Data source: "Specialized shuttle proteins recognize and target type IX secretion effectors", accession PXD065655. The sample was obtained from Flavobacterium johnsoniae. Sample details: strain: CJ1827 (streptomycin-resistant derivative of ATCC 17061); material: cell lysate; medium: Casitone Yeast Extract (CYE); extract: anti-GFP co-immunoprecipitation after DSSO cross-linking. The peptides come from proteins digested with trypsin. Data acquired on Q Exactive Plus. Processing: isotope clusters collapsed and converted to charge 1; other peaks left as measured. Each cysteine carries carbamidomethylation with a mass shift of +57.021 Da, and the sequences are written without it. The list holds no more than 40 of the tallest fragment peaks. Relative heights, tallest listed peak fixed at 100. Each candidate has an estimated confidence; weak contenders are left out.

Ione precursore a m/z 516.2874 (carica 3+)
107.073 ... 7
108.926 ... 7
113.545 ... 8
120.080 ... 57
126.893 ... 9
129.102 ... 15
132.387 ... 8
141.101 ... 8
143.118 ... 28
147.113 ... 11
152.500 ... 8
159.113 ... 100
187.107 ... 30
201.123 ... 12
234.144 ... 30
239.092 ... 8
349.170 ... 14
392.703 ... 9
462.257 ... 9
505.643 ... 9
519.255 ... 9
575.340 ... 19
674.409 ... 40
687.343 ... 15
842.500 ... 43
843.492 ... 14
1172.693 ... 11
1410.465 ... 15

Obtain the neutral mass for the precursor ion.
M = (m/z − 1.00728) × 3 = 1545.840 Da.

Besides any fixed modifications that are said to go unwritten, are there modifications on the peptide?
Modifications to report: none.

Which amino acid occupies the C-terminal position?
K (lysine).

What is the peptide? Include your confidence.
SVISGFNPAVLLDSK
Chance of being right: 99%

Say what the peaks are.
imm. F (120.080), y_1-H2O (129.102), y_1 (147.113), a_2 (159.113), b_2 (187.107), int. IS (201.123), y_2 (234.144), y_3 (349.170), y_4 (462.257), y_5 (575.340), y_6 (674.409), b_7-H2O (687.343), y_8 (842.500)

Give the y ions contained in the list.
y1, y2, y3, y4, y5, y6 and y8.

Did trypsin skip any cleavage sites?
There are none.